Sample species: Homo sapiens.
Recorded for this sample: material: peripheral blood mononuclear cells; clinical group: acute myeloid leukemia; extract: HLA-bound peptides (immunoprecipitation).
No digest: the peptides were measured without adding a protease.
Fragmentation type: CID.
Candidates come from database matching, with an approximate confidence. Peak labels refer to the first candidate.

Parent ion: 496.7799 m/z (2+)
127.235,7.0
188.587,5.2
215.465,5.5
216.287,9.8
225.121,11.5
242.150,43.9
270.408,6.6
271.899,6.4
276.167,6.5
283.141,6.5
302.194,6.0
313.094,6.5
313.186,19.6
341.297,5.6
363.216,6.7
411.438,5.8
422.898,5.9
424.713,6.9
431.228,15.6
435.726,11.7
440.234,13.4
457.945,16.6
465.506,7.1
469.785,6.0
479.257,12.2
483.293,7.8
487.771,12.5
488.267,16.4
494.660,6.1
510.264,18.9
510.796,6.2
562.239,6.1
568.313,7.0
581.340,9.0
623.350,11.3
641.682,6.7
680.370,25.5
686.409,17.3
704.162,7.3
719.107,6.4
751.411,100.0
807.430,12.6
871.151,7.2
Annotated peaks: y2 at 276.167 | y4 at 510.264 | y5 at 623.350 | y6 at 680.370 | y7 at 751.411 | y8(2+) at 440.234 | b2 at 242.150 | b3 at 313.186 | b5 at 483.293 | y8-H2O(2+) at 431.228 | b2-NH3 at 225.121 | precursor-H2O(2+) at 487.771 | precursor-NH3(2+) at 488.267
First choice: IQAGIYATR, very strong, 99%
PTMs: none
Formula: C44H73N13O13
Matched intensity: 56%
Protein: Sorbitol dehydrogenase (SORD, Q00796)
Species: Homo sapiens
Neutral mass: 991.545 Da